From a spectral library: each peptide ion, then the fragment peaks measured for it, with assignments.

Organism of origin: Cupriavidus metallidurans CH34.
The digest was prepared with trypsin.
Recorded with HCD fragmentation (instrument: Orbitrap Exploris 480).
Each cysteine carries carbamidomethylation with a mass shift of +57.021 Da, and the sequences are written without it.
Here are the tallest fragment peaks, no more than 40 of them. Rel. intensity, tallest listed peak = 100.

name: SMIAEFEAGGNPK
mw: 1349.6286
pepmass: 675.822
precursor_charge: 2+
ms2:
  - [143.0814, 43]
  - [147.1127, 18, "y1"]
  - [157.1335, 8, "int. IA-CO"]
  - [175.1185, 8]
  - [185.1291, 15, "int. IA"]
  - [191.0850, 54, "a2"]
  - [200.1037, 10]
  - [201.0885, 12, "int. AE"]
  - [201.1231, 100]
  - [219.0793, 73, "b2"]
  - [226.1550, 6, "y2-H2O"]
  - [229.0908, 6, "int. GGN"]
  - [229.1174, 52]
  - [244.1648, 30, "y2"]
  - [276.1548, 7]
  - [277.1183, 7, "int. EF"]
  - [286.1398, 8]
  - [332.1637, 16, "b3"]
  - [335.1917, 16]
  - [348.1551, 8, "int. AEF"]
  - [373.1373, 6]
  - [439.2173, 15]
  - [448.2785, 9]
  - [459.1836, 6]
  - [472.2524, 21, "y5"]
  - [543.2870, 26, "y6"]
  - [567.2801, 10]
  - [638.3120, 11]
  - [672.3331, 15, "y7"]
  - [709.3531, 14]
  - [774.3927, 9]
  - [819.3983, 29, "y8"]
  - [838.3957, 8]
  - [948.4402, 25, "y9"]
  - [953.4211, 8]
  - [1010.4407, 42]
  - [1019.4766, 35, "y10"]
  - [1123.5287, 11]
  - [1132.5657, 6, "y11"]
  - [1133.5691, 7, "y11 M+1"]
Confidence: very high, 99%

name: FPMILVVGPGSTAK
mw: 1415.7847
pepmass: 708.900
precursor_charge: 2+
ms2:
  - [147.1128, 15, "y1"]
  - [159.0762, 31]
  - [159.0919, 13]
  - [175.1191, 12]
  - [185.0924, 10]
  - [187.0711, 16]
  - [197.1284, 12]
  - [201.1037, 12]
  - [217.1343, 24, "a2"]
  - [218.1511, 13, "y2"]
  - [229.1002, 30]
  - [230.1135, 49]
  - [244.1653, 21]
  - [245.1286, 27, "b2"]
  - [317.2180, 12]
  - [342.1844, 23, "int. PMI"]
  - [343.1996, 22]
  - [344.1886, 14]
  - [371.1585, 32]
  - [376.1678, 19, "b3"]
  - [455.2695, 12, "int. PMIL"]
  - [456.2798, 11]
  - [461.2593, 12, "a4"]
  - [470.2232, 17]
  - [489.2542, 11, "b4"]
  - [503.2720, 10]
  - [560.3031, 24, "y6"]
  - [602.3339, 13, "b5"]
  - [617.3255, 51, "y7"]
  - [664.3436, 12]
  - [687.3674, 100]
  - [716.3941, 38, "y8"]
  - [802.4493, 19]
  - [815.4618, 26, "y9"]
  - [873.4644, 15]
  - [915.5339, 15]
  - [928.5461, 36, "y10"]
  - [1002.5073, 15]
  - [1041.6278, 13, "y11"]
  - [1172.6750, 10, "y12"]
Confidence: very high, 99%

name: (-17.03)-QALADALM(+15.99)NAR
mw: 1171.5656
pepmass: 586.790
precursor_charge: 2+
ms2:
  - [129.1024, 46]
  - [136.0755, 41]
  - [143.1181, 44]
  - [157.1330, 33]
  - [159.0772, 19]
  - [171.1125, 58]
  - [175.1185, 75, "y1"]
  - [183.1123, 28]
  - [185.1281, 23]
  - [187.0710, 29]
  - [187.1076, 32]
  - [201.1226, 22]
  - [211.1065, 22]
  - [253.1904, 22]
  - [255.1462, 19]
  - [268.1649, 57, "a3"]
  - [296.1591, 100, "b3"]
  - [300.1526, 56, "int. LAD"]
  - [360.2008, 29, "y3"]
  - [367.1961, 23, "b4"]
  - [385.1918, 40]
  - [443.2378, 42, "y4-CH4SO"]
  - [458.2577, 21]
  - [482.2272, 35, "b5"]
  - [498.2751, 22]
  - [507.2334, 55, "y4"]
  - [547.2957, 32]
  - [556.3168, 39, "y5-CH4SO"]
  - [569.3198, 30]
  - [620.3206, 53, "y5"]
  - [627.3549, 67, "y6-CH4SO"]
  - [662.3194, 18]
  - [691.3535, 52, "y6"]
  - [742.3823, 77, "y7-CH4SO"]
  - [749.3561, 76]
  - [806.3836, 81, "y7"]
  - [813.4224, 46, "y8-CH4SO"]
  - [877.4155, 30, "y8"]
  - [897.4121, 24]
  - [902.4874, 25]
Confidence: very high, 99%